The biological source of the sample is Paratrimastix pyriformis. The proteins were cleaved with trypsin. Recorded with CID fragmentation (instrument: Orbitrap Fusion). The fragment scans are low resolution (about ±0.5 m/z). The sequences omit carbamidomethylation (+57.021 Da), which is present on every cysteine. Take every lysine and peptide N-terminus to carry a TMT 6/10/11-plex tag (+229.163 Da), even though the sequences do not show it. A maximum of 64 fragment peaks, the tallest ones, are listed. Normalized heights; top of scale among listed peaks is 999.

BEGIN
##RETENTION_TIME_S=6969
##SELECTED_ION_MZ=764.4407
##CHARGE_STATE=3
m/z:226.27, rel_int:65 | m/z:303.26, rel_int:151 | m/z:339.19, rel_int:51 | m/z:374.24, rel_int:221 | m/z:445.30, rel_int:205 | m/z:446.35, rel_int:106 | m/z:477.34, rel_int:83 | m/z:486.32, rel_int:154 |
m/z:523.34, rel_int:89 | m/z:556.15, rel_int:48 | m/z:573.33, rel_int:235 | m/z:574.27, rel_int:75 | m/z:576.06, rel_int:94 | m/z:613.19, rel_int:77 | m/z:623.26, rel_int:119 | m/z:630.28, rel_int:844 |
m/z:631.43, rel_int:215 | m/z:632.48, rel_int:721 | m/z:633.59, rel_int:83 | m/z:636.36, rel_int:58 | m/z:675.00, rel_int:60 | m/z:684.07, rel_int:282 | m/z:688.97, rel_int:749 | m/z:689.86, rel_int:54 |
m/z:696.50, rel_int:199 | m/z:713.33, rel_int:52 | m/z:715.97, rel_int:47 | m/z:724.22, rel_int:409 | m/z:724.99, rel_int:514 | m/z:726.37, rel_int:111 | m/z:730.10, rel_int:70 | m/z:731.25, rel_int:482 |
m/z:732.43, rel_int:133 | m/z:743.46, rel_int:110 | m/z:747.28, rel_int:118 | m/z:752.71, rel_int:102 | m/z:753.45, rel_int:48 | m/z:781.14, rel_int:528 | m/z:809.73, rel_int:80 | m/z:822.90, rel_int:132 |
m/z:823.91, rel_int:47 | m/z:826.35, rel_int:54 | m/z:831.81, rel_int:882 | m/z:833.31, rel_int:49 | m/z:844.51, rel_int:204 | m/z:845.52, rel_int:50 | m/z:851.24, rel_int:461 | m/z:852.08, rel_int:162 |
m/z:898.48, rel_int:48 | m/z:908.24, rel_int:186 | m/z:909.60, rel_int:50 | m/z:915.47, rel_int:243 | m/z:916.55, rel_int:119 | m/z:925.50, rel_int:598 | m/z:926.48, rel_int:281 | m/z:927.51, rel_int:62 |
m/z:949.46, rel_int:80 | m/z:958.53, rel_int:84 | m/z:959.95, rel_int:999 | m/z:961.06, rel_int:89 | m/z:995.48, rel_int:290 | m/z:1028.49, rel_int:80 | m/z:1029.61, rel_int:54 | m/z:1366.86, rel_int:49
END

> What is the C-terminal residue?
Arginine [R].

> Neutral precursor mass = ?
A neutral mass of 2290.300 Da follows from (m/z − 1.00728) × 3.

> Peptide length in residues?
A total of 21 residues.

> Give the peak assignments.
{"y(2)+": 303.26, "y(3)+": 374.24, "y(4)+": 445.30, "b(4)+": 486.32, "y(5)+": 573.33, "y(5)+ 13C": 574.27, "b(10)++": 576.06, "y(6)-NH3+": 613.19, "y(6)+": 630.28, "y(6)+ 13C": 631.43, "b(11)++": 632.48, "y(13)-H2O++": 675.00, "y(13)++": 684.07, "b(12)++": 688.97, "b(6)+": 696.50, "y(7)-H2O+": 713.33, "b(13)++": 724.22, "y(7)+": 731.25, "y(7)+ 13C": 732.43, "b(14)++": 781.14, "y(8)-H2O+": 826.35, "b(15)++": 831.81, "y(8)+": 844.51, "y(8)+ 13C": 845.52, "b(16)-H2O++": 851.24, "y(9)-NH3+": 898.48, "y(9)+": 915.47, "y(9)+ 13C": 916.55, "b(8)+": 925.50, "b(8)+ 13C": 926.48, "y(19)-H2O++": 958.53, "b(18)++": 959.95, "b(19)++": 995.48, "y(10)+": 1028.49, "y(10)+ 13C": 1029.61, "y(13)+": 1366.86}

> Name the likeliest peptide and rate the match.
AGGAPITQPQILALTGQAAQR (99%)

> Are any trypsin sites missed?
Zero missed sites.

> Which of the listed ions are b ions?
b4, b6, b8, b10, b11, b12, b13, b14, b15, b18 and b19.

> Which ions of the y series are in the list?
y2, y3, y4, y5, y6, y7, y8, y9, y10 and y13.